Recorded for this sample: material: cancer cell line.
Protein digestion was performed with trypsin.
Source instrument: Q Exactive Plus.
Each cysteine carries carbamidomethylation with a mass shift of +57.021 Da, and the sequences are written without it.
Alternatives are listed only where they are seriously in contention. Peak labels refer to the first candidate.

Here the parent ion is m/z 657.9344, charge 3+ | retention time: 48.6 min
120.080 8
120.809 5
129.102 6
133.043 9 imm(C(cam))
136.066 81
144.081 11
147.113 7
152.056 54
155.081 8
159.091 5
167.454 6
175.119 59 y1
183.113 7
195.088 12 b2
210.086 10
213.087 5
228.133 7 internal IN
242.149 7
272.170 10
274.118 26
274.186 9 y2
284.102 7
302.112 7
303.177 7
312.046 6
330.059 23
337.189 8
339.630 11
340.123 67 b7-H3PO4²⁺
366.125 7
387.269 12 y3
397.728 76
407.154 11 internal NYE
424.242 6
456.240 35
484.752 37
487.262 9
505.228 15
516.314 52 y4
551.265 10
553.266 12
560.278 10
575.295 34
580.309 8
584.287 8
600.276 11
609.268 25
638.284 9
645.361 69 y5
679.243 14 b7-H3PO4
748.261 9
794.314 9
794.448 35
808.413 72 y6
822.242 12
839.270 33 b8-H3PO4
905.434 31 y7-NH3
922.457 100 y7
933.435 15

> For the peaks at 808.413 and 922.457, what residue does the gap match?
The distance between the peaks is 114.044, which fits the residue mass of asparagine (N), 114.043.

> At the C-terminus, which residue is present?
R, arginine.

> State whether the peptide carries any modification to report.
Yes, as follows: phosphorylation on S5.

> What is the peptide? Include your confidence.
GHEDS(+79.97)NGCINYEELVR (99%)

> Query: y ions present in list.
y1, y2, y3, y4, y5, y6 and y7.

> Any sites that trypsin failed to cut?
No site was missed.

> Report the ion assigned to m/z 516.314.
You are looking at y4 at m/z 516.314, which corresponds to the last 4 residues (ELVR), charge 1+.